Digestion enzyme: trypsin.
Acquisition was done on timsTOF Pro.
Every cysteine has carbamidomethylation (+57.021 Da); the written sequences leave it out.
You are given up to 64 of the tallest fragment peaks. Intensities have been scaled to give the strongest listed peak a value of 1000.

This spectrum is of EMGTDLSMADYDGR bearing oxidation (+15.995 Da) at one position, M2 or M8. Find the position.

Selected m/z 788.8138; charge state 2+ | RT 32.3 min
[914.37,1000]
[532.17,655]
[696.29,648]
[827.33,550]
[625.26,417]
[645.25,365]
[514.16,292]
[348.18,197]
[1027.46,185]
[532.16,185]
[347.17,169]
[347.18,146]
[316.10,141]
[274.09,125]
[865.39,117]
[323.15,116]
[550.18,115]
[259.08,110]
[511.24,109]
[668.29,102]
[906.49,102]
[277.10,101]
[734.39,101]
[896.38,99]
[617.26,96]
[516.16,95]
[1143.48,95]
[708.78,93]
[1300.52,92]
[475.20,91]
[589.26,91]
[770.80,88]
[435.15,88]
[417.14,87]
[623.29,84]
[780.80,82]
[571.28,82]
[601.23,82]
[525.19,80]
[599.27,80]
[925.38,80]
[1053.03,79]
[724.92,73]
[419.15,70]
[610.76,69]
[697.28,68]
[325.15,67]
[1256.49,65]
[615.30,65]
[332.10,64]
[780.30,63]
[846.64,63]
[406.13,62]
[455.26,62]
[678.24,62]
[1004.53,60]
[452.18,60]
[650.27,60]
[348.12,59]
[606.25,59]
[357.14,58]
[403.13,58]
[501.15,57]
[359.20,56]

The modified site is M2, giving EM(+15.99)GTDLSMADYDGR. The site that agrees with y7 at 827.33, y8 at 914.37 and y9 at 1027.46 is M2 and not M8.

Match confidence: high, 99%
Marked peaks: y3 = 347.17 | y5 = 625.26 | y6 = 696.29 | y7 = 827.33 | y8 = 914.37 | y9 = 1027.46 | b4 = 435.15 | b5 = 550.18 | b2-H2O = 259.08 | b3-H2O = 316.10 | b4-H2O = 417.14 | b5-H2O = 532.17 | b6-CH4SO = 599.27 | b6-H2O = 645.25 | parent-NH3^2 = 780.30